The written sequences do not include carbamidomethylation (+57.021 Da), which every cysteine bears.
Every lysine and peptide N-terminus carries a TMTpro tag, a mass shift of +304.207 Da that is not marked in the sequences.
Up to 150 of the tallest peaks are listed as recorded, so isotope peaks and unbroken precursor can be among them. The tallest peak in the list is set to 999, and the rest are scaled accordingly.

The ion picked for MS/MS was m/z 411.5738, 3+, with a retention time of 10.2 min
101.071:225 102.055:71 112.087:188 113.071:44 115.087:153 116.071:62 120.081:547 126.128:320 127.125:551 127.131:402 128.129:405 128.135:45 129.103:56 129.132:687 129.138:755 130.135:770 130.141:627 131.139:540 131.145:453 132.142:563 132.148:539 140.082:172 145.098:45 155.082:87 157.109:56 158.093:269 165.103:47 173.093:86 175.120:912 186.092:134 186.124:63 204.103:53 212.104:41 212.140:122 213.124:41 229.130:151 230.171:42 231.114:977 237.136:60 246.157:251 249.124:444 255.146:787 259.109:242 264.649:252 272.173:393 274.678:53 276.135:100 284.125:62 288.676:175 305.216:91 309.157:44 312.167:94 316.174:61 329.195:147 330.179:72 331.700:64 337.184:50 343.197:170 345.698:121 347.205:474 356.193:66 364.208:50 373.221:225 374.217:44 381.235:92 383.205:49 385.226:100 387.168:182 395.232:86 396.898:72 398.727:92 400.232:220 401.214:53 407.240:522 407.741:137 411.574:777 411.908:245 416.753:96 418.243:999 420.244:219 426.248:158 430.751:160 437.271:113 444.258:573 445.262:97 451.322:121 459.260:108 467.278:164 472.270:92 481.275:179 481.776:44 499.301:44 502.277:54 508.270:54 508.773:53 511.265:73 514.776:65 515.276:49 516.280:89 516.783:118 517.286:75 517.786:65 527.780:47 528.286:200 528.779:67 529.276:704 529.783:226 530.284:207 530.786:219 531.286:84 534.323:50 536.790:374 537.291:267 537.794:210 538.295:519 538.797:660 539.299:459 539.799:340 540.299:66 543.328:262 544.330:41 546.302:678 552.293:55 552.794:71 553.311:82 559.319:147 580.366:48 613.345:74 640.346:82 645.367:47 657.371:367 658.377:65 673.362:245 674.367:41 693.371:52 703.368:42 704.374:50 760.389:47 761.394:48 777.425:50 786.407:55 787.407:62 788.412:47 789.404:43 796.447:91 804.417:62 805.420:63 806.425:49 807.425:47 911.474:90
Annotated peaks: R-NH3 immonium (112.087), reporter ion (126.128), reporter ion (127.125), reporter ion (127.131), reporter ion (128.129), reporter ion (128.135), reporter ion (129.132), reporter ion (129.138), reporter ion (130.135), reporter ion (130.141), reporter ion (131.139), reporter ion (131.145), reporter ion (132.142), reporter ion (132.148), y1-H2O (157.109), y1-NH3 (158.093), y1 (175.120), y2-NH3 (255.146), y2 (272.173), b2++ (288.676), cleaved tag (305.216), b3-NH3++ (337.184), b3++ (345.698), y3-NH3 (356.193), y3 (373.221), b4++ (395.232), y7-NH3++ (398.727), y7++ (407.240), y7++ isotope (407.741), precursor+++ (411.574), precursor+++ isotope (411.908), b1 (420.244), y4-H2O (426.248), b5++ (430.751), y4 (444.258), y4 isotope (445.262), b6-H2O++ (472.270), b6++ (481.275), b6++ isotope (481.776), y5 (543.328), y5 isotope (544.330), b2-NH3 (559.319), y6-NH3 (640.346), y6 (657.371), y6 isotope (658.377), b3-NH3 (673.362), b3-NH3 isotope (674.367), y7-NH3 (796.447)
Best candidate: DRNVATPR, 99%
PTMs: only the fixed ones; Theoretical neutral mass: 1231.6958 Da; Precursor error: +3.1 ppm; Bond coverage: 7 of 7; Precursor neutral mass: 1231.700 Da; Order not shown by the fragments: none

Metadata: The sample was sourced from Mus musculus. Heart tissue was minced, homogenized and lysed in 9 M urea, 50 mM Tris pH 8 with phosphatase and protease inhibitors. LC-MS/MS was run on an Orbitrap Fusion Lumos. The sample: material: heart. Peptides were generated by digestion with trypsin. Peptides were fragmented with HCD and the spectra were recorded on Orbitrap Fusion Lumos.